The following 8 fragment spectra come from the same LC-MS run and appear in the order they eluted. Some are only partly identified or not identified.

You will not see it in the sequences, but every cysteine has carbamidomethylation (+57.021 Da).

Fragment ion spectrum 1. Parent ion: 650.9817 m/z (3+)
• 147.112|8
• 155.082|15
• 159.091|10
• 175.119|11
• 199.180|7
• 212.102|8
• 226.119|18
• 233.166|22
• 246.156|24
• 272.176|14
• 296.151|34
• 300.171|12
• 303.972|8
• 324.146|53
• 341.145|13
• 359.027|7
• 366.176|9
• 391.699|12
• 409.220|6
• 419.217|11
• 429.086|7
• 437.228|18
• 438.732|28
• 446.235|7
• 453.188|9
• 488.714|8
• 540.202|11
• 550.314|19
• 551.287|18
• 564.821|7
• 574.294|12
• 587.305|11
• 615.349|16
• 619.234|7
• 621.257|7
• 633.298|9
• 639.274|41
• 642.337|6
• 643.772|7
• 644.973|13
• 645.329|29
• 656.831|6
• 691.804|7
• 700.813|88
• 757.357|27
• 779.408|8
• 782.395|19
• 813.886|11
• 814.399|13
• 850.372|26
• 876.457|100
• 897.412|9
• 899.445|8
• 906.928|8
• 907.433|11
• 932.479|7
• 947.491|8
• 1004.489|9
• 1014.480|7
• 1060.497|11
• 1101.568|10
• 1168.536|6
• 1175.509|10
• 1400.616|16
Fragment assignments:
y1: 175.119
y6: 779.408
y7: 876.457
y7^2+: 438.732
y8: 947.491
y10: 1101.568
y10^2+: 551.287
y13^2+: 656.831
b5: 540.202
b6: 639.274
b9: 850.372
b6-H2O: 621.257
precursor-H2O^3+: 644.973
internal PGG: 212.102
internal PGA: 226.119
internal PEN: 341.145
internal PGGPG: 366.176
ID: SHEADVPGGPGAPENLTFR
Chance of being right: 90%
Next best: -
Species: Bos taurus | Precursor neutral mass: 1949.923 Da
Probably co-isolated: HWILPQDYDHAQAEAR/3 at m/z 650.65, with y2 246.156, b2 324.146, b3 437.228, y4 446.235, b4 550.314, y5 574.294, y6 645.329, y7 782.395, y8 897.412, b9 1168.536, y10 1175.509, y12 1400.616

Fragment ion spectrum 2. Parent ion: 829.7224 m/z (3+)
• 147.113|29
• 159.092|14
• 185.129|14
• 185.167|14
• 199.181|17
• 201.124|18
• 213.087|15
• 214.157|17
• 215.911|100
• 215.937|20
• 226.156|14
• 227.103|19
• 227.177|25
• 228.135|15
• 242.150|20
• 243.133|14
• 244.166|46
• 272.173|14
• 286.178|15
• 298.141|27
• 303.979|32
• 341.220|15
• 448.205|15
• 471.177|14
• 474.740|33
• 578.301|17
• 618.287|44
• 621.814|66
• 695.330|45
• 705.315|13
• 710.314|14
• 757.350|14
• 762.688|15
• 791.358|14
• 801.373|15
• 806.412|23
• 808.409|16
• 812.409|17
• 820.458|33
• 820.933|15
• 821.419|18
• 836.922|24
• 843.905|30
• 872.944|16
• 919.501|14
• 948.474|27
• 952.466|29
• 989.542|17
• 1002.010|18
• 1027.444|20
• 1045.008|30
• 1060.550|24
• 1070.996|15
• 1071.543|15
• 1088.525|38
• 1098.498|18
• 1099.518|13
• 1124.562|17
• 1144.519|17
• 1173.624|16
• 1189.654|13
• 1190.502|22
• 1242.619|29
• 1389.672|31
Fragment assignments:
y1: 147.113
y5: 578.301
y7: 806.412
y8: 919.501
y12: 1389.672
y12^2+: 695.330
y15^2+: 843.905
b2: 243.133
b7: 801.373
b10: 1098.498
y19-NH3^2+: 1070.996
ID: IESDVQEPAEPEEDLDIM(+15.99)LGNK
Chance of being right: 90%
Next best: -
Species: Bos taurus | Precursor neutral mass: 2486.145 Da

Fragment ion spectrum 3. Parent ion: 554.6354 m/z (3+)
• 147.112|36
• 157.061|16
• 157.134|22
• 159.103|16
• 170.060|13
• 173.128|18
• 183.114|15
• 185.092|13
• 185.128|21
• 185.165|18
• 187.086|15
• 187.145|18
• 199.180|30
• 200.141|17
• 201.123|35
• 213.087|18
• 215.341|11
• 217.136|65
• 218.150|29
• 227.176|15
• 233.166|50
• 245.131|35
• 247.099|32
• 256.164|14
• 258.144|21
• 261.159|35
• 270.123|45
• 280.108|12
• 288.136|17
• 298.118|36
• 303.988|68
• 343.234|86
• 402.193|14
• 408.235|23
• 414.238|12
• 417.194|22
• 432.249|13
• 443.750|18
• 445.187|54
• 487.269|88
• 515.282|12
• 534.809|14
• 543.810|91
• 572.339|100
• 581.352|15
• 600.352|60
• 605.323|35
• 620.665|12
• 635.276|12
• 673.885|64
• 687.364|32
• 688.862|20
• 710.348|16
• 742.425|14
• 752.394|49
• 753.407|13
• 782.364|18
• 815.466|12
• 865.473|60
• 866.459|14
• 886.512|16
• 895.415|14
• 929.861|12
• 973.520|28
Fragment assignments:
y1: 147.112
y2: 218.150
y6: 572.339
y7: 687.364
y8: 815.466
y8^2+: 408.235
y9^2+: 443.750
y10: 973.520
y10^2+: 487.269
y11^2+: 543.810
y12^2+: 600.352
y13^2+: 673.885
y2-NH3: 201.123
y11-H2O^2+: 534.809
b2-H2O: 298.118
b3-H2O: 445.187
a2: 288.136
internal PS: 185.092
internal LL-CO: 199.180
internal DP: 213.087
internal LL: 227.176
internal FL-CO: 233.166
internal SAV: 258.144
internal FL: 261.159
ID: EWFLLSAKDPSAVAK
Chance of being right: 99%
Next best: -
Species: Bos taurus | Precursor neutral mass: 1660.884 Da

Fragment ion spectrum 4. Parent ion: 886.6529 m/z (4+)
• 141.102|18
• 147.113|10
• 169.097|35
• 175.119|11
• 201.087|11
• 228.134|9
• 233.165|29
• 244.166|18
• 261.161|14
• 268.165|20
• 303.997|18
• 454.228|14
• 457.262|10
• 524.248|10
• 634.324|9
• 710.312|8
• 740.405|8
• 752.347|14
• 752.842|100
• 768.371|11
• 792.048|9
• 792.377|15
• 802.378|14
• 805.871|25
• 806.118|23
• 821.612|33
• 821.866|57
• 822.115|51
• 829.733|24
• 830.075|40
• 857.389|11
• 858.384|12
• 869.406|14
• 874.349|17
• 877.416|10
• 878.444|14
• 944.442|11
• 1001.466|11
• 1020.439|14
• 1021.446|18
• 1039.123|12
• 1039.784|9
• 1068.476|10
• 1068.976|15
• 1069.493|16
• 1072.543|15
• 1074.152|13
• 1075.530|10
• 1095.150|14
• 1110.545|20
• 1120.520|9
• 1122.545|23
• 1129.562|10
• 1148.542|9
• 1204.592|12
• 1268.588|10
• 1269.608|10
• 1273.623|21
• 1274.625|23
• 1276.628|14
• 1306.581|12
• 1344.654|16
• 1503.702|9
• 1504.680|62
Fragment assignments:
y1: 147.113
y10: 1072.543
y11: 1129.562
y12: 1276.628
y28^3+: 1039.123
y30^3+: 1095.150
y30^4+: 821.612
y31^4+: 858.384
b2: 261.161
a2: 233.165
y30^4+ M+1: 821.866
y30^4+ M+2: 822.115
ID: LFPAGLDQTDM(+15.99)HGDSEYNIM(+15.99)FGPDICGPGTKK
Chance of being right: 60%
Next best: other [40%]
Precursor neutral mass: 3542.582 Da
Probably co-isolated: APVPTGEVYFADSFDR/2 at m/z 885.92, with b2 169.097, y1 175.119, b3 268.165, y4 524.248, y6 710.312, y8 1020.439

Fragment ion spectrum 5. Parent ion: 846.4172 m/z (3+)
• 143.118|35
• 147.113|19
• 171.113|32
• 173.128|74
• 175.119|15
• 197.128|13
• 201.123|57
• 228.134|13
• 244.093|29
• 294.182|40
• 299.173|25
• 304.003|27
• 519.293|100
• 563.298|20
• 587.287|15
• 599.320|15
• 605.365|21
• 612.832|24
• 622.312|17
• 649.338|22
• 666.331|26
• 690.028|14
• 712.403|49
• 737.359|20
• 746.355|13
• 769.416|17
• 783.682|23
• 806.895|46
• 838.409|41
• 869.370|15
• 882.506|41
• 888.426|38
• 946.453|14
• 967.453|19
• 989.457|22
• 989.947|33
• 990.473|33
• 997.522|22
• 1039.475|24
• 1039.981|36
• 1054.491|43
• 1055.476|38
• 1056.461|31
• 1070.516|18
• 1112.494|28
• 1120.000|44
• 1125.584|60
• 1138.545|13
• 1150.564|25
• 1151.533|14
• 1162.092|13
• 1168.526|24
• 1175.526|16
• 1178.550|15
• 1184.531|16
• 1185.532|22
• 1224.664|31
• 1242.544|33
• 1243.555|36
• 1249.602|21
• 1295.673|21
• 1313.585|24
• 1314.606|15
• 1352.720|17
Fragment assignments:
y1: 147.113
y2: 294.182
y5: 519.293
y6: 666.331
y7: 737.359
y8: 838.409
y9: 967.453
y10: 1054.491
y11: 1185.532
y12: 1242.544
y13: 1313.585
y22^2+: 1162.092
b5: 599.320
b6: 712.403
b7: 769.416
b8: 882.506
b9: 997.522
b10: 1125.584
b10^2+: 563.298
b11: 1224.664
b11^2+: 612.832
b12: 1295.673
b13: 1352.720
y12-CH4SO: 1178.550
internal IG-CO: 143.118
internal IG: 171.113
internal QV: 228.134
internal DQ: 244.093
internal QVA: 299.173
y12 M+1: 1243.555
ID: DVDRIIGLDQVAGMSETAM(+15.99)PGAFK
Chance of being right: 99%
Next best: -
Species: Bos taurus | Precursor neutral mass: 2536.230 Da

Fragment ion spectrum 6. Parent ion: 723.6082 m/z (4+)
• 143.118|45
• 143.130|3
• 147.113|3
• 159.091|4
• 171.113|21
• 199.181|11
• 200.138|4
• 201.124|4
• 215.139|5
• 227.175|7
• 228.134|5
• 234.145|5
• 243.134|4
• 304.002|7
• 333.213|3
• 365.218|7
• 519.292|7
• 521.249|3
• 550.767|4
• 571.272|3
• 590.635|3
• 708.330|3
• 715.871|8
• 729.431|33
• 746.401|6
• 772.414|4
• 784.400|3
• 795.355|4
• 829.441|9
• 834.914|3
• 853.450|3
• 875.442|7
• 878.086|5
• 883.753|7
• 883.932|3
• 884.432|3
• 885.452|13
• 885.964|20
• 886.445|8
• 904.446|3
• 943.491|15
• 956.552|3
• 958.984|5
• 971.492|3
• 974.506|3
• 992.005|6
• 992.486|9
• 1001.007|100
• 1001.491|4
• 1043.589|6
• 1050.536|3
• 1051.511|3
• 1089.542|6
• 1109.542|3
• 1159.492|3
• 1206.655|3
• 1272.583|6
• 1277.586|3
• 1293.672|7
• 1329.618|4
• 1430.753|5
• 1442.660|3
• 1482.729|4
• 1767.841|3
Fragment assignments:
y1: 147.113
y11: 1293.672
y12^2+: 715.871
y13^2+: 772.414
y15^2+: 885.452
y15^3+: 590.635
y16^2+: 958.984
y19^2+: 1051.511
b2: 227.175
y15-CH4SO^2+: 853.450
a2: 199.181
ID: LLEDFGDGGAFPEIHVAQYPLDM(+15.99)GRK
Chance of being right: 90%
Next best: -
Precursor neutral mass: 2890.404 Da
Probably co-isolated: VAGMDVELTVEER/2 at m/z 724.36, with b2 171.113, b3 228.134, y6 746.401, y7 875.442, y9 1089.542

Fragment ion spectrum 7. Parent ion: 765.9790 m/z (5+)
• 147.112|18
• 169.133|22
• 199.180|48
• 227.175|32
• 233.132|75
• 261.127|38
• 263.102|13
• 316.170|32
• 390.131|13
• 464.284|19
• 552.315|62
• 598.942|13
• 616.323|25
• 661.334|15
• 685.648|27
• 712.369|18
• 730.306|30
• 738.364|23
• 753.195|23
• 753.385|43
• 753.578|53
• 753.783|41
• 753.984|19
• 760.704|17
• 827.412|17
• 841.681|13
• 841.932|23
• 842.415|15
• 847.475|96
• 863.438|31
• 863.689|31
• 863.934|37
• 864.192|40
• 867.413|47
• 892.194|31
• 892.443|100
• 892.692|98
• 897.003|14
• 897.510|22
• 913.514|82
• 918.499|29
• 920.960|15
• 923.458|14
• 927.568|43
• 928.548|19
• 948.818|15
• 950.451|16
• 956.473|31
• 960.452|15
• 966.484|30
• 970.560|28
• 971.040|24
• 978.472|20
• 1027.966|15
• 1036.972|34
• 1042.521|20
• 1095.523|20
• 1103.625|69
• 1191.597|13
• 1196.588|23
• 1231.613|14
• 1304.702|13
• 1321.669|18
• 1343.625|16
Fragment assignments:
y1: 147.112
y8: 927.568
y8^2+: 464.284
y15^2+: 847.475
y16^2+: 897.003
y17^2+: 970.560
y25^3+: 948.818
b2: 261.127
y10-H2O: 1103.625
y10-H2O^2+: 552.315
y22-NH3^2+: 1231.613
a2: 233.132
y16^2+ M+1: 897.510
ID: M(+15.99)LDSGADYLHLDVMDGHFVPNITFGHPVVESLRK
Chance of being right: 50%
Next best: MLDSGADYLHLDVM(+15.99)DGHFVPNITFGHPVVESLRK [10%]; other [40%]
The site of the modification is ambiguous.
Precursor neutral mass: 3824.859 Da

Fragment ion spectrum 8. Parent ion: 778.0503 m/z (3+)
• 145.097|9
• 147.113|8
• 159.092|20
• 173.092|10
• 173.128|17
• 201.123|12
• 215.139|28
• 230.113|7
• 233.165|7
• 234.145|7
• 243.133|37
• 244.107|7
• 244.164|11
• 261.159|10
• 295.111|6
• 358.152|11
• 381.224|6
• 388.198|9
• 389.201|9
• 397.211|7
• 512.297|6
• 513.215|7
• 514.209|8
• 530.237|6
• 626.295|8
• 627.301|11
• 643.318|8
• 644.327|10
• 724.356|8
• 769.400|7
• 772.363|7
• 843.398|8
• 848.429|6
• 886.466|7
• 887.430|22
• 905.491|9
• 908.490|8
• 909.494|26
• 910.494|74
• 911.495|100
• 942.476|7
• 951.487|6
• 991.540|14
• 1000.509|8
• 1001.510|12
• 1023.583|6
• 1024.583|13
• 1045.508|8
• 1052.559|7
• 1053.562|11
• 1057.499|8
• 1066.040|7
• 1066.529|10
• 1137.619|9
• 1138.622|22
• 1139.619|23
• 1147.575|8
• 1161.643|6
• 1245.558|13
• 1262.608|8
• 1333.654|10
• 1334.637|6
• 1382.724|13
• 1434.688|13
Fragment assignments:
y1: 147.113
y2: 244.164
y3: 381.224
y6: 724.356
y7: 887.430
y8: 1000.509
y9: 1147.575
y10: 1262.608
y11: 1333.654
y12: 1434.688
y19^2+: 1045.508
b2: 243.133
a2: 215.139
ID: IEIGDGAELTADFLYDEVHPK
Chance of being right: 99%
Next best: -
Precursor neutral mass: 2331.129 Da
Probably co-isolated: VVIGMDVAASEFYR/2 at m/z 778.89, with y6 772.363, y7 843.398, y9 1057.499, y11 1245.558

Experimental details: Organism(s): Bos taurus. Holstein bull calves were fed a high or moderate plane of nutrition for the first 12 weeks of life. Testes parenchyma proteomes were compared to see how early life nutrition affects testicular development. Enzyme used for proteolysis: trypsin. The peptide ions were fragmented by HCD; the mass spectrometer was Q Exactive.